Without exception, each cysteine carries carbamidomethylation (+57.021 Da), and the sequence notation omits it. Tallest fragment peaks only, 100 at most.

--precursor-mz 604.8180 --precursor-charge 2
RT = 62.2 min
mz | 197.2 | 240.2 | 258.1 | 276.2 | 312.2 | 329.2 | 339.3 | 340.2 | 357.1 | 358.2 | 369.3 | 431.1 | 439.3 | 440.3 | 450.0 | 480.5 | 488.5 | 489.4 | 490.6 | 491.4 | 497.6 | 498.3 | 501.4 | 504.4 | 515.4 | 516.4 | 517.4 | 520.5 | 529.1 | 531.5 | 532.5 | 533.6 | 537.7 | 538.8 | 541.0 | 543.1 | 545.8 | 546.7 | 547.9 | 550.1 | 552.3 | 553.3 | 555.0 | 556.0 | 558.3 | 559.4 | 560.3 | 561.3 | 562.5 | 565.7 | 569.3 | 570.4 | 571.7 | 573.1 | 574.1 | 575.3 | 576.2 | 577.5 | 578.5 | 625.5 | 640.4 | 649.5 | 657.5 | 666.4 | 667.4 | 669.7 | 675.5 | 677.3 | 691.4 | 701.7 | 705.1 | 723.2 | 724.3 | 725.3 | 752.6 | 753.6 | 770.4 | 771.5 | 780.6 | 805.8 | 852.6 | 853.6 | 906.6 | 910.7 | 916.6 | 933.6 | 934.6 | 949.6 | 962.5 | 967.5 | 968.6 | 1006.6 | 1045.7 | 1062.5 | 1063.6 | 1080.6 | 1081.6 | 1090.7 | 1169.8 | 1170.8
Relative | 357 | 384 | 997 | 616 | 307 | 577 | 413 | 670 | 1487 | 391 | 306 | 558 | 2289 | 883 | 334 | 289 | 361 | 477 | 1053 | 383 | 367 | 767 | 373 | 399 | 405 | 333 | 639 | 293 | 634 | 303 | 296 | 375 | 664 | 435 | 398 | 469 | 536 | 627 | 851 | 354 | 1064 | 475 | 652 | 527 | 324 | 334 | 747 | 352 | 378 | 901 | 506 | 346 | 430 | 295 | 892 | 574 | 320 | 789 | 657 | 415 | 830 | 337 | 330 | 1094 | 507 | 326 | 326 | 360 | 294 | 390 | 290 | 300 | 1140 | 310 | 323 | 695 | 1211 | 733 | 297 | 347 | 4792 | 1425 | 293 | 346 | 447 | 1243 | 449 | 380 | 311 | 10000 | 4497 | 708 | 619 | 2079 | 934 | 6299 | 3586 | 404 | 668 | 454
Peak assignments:
276.2: y2 +EK
439.3: y3 +Y
552.3: y4 +L
666.4: y5 +N
852.6: y6 +W
967.5: y7 +D
1080.6: y8 +I
357.1: b3 +KID
657.5: b5 +WN
770.4: b6 +L
933.6: b7 +Y
1062.5: b8 +E
258.1: y2-H2O
949.6: y7-H2O
339.3: b3-H2O
340.2: b3-NH3
640.4: b5-NH3
916.6: b7-NH3
358.2: b3 M+1
440.3: y3 M+1
553.3: y4 M+1
667.4: y5 M+1
771.5: b6 M+1
853.6: y6 M+1
934.6: b7 M+1
968.6: y7 M+1
1063.6: b8 M+1
1081.6: y8 M+1
Suggested sequence: KIDWNLYEK
Confidence in the match: high
Lower-ranked matches: -
Modifications: none; Chemical formula: C57H85N13O16; Precursor mass error: -1.9 ppm; Bond coverage: 8 of 8; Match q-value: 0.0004; From protein: Lipoprotein B (mhp390, Q600R4); Protein positions: 523-531; Neutral mass: 1207.621 Da

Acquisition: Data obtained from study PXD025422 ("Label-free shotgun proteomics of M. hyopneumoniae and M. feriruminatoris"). The study's record names Mesomycoplasma hyopneumoniae 232 and Mycoplasma feriruminatoris. Experimental condition: strain: 232; material: cells; medium: Hayflick medium without glucose with 0.5% sodium pyruvate; time: 48 h growth. The digesting enzyme was trypsin. How were the spectra acquired? On LTQ Orbitrap Velos, using CID. MS2 resolution: low (0.5 m/z tolerance).